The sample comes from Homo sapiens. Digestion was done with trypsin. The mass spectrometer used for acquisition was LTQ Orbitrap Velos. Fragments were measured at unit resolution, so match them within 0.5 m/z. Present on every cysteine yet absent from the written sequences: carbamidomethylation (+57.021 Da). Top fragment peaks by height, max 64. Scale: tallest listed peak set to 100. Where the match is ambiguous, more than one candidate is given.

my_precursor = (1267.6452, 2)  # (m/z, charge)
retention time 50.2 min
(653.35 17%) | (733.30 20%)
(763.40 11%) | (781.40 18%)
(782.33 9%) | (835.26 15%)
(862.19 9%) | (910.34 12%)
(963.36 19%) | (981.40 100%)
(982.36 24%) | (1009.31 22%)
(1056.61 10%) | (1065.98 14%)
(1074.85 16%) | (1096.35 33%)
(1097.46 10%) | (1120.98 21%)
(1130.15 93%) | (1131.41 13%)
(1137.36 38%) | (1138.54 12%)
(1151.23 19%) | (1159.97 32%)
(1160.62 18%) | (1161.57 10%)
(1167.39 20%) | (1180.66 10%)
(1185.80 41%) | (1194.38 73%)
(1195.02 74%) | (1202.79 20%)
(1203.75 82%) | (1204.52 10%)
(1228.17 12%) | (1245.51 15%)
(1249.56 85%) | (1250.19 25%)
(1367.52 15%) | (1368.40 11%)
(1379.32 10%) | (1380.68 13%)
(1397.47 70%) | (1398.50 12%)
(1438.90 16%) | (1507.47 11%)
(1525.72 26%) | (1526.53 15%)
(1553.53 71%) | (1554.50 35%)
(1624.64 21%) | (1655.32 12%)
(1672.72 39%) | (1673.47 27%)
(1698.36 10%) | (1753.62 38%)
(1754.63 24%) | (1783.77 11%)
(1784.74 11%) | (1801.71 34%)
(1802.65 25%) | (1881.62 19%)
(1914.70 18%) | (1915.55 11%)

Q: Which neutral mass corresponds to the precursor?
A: 2533.276 Da [(m/z − 1.00728) × 2].

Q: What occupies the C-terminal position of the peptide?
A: Lysine, i.e. K.

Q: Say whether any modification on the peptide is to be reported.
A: No.

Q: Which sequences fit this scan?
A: SKGIAYIEFKTEADAEKTFEEK, 0.99

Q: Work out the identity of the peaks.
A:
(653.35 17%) [y5] | (733.30 20%) [b7]
(763.40 11%) [unknown] | (781.40 18%) [y6]
(782.33 9%) [y6 iso1] | (835.26 15%) [unknown]
(862.19 9%) [b8] | (910.34 12%) [y7]
(963.36 19%) [y8-H2O] | (981.40 100%) [y8]
(982.36 24%) [y8 iso1] | (1009.31 22%) [b9]
(1056.61 10%) [unknown] | (1065.98 14%) [unknown]
(1074.85 16%) [y18 2+] | (1096.35 33%) [y9]
(1097.46 10%) [y9 iso1] | (1120.98 21%) [unknown]
(1130.15 93%) [b20 2+] | (1131.41 13%) [y19 2+]
(1137.36 38%) [b10] | (1138.54 12%) [b10 iso1]
(1151.23 19%) [unknown] | (1159.97 32%) [y20 2+]
(1160.62 18%) [unknown] | (1161.57 10%) [unknown]
(1167.39 20%) [y10] | (1180.66 10%) [unknown]
(1185.80 41%) [unknown] | (1194.38 73%) [b21 2+]
(1195.02 74%) [unknown] | (1202.79 20%) [unknown]
(1203.75 82%) [unknown] | (1204.52 10%) [unknown]
(1228.17 12%) [unknown] | (1245.51 15%) [unknown]
(1249.56 85%) [unknown] | (1250.19 25%) [unknown]
(1367.52 15%) [b12] | (1368.40 11%) [b12 iso1]
(1379.32 10%) [unknown] | (1380.68 13%) [unknown]
(1397.47 70%) [y12] | (1398.50 12%) [y12 iso1]
(1438.90 16%) [unknown] | (1507.47 11%) [y13-H2O]
(1525.72 26%) [y13] | (1526.53 15%) [y13 iso1]
(1553.53 71%) [b14] | (1554.50 35%) [b14 iso1]
(1624.64 21%) [b15] | (1655.32 12%) [unknown]
(1672.72 39%) [y14] | (1673.47 27%) [unknown]
(1698.36 10%) [unknown] | (1753.62 38%) [b16]
(1754.63 24%) [b16 iso1] | (1783.77 11%) [y15-H2O]
(1784.74 11%) [y15-H2O iso1] | (1801.71 34%) [y15]
(1802.65 25%) [y15 iso1] | (1881.62 19%) [b17]
(1914.70 18%) [y16] | (1915.55 11%) [y16 iso1]